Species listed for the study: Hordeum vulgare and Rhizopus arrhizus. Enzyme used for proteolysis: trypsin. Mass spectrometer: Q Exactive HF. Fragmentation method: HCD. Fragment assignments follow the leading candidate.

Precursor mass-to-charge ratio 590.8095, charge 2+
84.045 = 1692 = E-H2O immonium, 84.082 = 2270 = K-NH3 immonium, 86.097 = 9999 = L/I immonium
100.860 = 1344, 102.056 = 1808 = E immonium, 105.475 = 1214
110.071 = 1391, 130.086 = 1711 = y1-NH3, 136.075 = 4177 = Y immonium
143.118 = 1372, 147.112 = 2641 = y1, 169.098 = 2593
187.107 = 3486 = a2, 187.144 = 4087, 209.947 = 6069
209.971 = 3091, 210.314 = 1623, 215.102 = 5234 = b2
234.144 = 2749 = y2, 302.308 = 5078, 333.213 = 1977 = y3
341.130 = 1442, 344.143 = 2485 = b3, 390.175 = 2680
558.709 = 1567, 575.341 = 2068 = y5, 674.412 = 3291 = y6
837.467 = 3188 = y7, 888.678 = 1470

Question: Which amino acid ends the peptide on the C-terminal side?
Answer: K, that is, lysine.

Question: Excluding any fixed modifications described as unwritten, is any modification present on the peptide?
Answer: None.

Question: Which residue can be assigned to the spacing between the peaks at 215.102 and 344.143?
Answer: The residue matching the gap of 129.041 is glutamate (E), residue mass 129.043.

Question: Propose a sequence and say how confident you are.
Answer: VDEYVELVSK - very high, 99%

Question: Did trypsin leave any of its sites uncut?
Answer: No, none.

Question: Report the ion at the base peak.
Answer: m/z 86.097 is due to L/I immonium, that is, the immonium ion of leucine or isoleucine.

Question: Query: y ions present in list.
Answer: y1, y2, y3, y5, y6 and y7.

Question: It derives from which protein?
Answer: NIPSNAP domain-containing protein (G6F64_004624, A0A9P7BU65, Rhizopus oryzae), residues 89 to 98.